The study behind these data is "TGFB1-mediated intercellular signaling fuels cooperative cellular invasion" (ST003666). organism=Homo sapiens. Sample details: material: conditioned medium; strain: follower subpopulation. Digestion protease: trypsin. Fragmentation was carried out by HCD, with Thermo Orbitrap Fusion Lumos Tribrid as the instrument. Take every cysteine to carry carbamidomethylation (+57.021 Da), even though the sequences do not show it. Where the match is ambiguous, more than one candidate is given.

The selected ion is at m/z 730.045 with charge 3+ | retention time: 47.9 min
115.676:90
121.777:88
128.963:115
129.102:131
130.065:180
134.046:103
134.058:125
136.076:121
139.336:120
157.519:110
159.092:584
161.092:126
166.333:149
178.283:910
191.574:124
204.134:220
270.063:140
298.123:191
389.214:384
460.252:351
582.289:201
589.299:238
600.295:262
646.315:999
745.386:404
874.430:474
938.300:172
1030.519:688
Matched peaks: 129.102 is y1-H2O | 159.092 is imm. W | 161.092 is a2 | 204.134 is y2 | 389.214 is y4 | 460.252 is y5 | 589.299 is y6 | 600.295 is b7-H2O | 646.315 is y7 | 745.386 is y8 | 874.430 is y9 | 1030.519 is y11
Peptide call: TSTASGLLLWQGVEVGEAGQGK
Conf.: 90%
Alternative assignments: none found
Molecular formula: C95H154N26O33
Monoisotopic mass: 2187.1172 Da
Matched intensity: 62%
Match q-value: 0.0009
Protein: Basement membrane-specific heparan sulfate proteoglycan core protein (HSPG2, P98160)
Position in protein: 4236-4257
Measured neutral mass: 2187.113 Da